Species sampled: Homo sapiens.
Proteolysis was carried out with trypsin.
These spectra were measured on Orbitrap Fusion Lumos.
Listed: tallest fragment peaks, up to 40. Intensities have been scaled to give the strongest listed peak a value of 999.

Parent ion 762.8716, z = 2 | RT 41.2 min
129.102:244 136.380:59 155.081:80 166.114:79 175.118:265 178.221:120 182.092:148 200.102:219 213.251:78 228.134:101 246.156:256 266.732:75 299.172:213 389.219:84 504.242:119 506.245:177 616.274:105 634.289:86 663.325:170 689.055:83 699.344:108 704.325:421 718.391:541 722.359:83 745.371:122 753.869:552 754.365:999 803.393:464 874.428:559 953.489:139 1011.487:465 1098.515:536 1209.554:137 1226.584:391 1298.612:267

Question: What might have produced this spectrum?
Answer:
1. QAVQSHAVAEEEAR - 0.99

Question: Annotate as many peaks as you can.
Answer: y1+ at 175.118; y2+ at 246.156; y4+ at 504.242; y6+ at 704.325; y7+ at 803.393; y8+ at 874.428; y9+ at 1011.487; y9++ at 506.245; y10+ at 1098.515; y11+ at 1226.584; y12++ at 663.325; b2+ at 200.102; b3+ at 299.172; b7+ at 722.359; y11-NH3+ at 1209.554; b2-H2O+ at 182.092; b6-NH3+ at 634.289; prec-H2O++ at 753.869; prec-NH3++ at 754.365; int(VQ) at 228.134

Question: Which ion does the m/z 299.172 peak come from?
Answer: m/z 299.172, ion b3+, the first 3 residues (QAV), charge 1+.

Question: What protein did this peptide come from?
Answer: MICOS complex subunit MIC60 (IMMT, Q16891), residues 551 to 564.

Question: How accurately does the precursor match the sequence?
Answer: The mass error is -2.7 ppm, as the calculated m/z is 762.8737.

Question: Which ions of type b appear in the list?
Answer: b2, b3 and b7.